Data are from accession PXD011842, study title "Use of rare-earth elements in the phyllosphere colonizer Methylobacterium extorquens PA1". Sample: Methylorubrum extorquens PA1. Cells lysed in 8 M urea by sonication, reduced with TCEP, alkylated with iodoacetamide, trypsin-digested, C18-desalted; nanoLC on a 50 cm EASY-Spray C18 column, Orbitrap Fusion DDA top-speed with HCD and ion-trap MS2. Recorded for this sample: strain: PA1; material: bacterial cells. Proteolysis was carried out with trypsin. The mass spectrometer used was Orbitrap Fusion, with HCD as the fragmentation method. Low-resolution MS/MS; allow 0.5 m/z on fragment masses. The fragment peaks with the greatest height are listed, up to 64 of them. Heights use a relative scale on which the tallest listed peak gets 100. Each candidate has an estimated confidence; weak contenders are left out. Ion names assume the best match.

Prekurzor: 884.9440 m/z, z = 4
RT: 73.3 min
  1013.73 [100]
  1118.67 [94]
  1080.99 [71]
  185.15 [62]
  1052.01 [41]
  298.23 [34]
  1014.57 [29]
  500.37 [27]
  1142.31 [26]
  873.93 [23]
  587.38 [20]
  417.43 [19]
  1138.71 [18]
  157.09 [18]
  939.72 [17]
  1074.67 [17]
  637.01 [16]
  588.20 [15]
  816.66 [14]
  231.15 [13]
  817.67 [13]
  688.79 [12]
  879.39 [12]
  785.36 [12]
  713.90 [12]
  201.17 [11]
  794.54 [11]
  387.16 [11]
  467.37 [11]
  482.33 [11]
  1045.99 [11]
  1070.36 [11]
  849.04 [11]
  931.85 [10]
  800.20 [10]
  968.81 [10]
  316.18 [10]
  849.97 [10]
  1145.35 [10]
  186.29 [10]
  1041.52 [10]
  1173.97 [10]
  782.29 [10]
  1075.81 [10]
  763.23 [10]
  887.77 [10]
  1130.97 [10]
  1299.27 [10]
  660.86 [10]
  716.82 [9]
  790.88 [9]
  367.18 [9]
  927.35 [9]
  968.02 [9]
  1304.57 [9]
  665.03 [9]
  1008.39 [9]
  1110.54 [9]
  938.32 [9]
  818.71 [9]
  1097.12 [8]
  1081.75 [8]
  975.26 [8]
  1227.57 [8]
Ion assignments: 417.43 [y4], 587.38 [y6], 975.26 [y20^2+], 1173.97 [y23^2+], 1080.99 [y32^3+], 1118.67 [y33^3+], 185.15 [b2], 298.23 [b3], 500.37 [b5], 968.02 [b19^2+], 482.33 [b5-H2O]
Best match: IALSDPEGSALHAYYSTGTLKAEGSSITEGIGQGR (0.90)
Mods: none | Elemental formula: C152H242N42O55 | Error: +1.1 ppm | Matched intensity: 33% | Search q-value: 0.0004 | Measured neutral mass: 3535.747 Da